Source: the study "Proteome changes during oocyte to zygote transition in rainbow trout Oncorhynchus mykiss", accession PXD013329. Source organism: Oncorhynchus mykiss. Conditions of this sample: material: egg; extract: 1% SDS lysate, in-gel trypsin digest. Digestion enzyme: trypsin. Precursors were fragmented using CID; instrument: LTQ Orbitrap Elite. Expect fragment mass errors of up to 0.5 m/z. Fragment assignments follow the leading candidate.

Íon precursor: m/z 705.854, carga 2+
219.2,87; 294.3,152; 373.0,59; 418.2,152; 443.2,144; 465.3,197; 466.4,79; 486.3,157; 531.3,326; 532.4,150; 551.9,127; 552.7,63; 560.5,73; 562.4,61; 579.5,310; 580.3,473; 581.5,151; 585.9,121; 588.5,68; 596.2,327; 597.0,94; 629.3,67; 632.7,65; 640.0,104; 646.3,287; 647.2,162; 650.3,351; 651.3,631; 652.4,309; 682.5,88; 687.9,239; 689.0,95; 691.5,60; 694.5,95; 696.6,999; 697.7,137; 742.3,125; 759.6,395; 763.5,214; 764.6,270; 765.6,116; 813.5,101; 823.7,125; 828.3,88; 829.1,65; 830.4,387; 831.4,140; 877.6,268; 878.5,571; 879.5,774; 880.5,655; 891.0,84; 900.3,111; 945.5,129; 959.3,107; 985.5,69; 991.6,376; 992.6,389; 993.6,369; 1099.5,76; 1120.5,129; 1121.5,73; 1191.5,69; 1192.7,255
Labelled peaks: b2 = 219.2 | y2 = 294.3 | b4 = 418.2 | y4 = 465.3 | y4+i = 466.4 | b5 = 531.3 | b5+i = 532.4 | y5-H2O = 562.4 | y5 = 580.3 | y5+i = 581.5 | y11²⁺ = 596.2 | b6-NH3 = 629.3 | b6 = 646.3 | y6 = 651.3 | y6+i = 652.4 | p-H2O²⁺ = 696.6 | b7 = 759.6 | y7 = 764.6 | y7+i = 765.6 | b8-NH3 = 813.5 | b8 = 830.4 | b8+i = 831.4 | y8 = 879.5 | b9 = 945.5 | b10-NH3 = 985.5 | y9 = 992.6 | b11-NH3 = 1099.5 | y10 = 1120.5 | y10+i = 1121.5 | y11 = 1191.5
Potential peptides:
1) FAAQLDIAN[Deamidated]GNFK via the M+1 peak [90%]
Molecular formula: C64H96N16O20
Explained intensity: 56%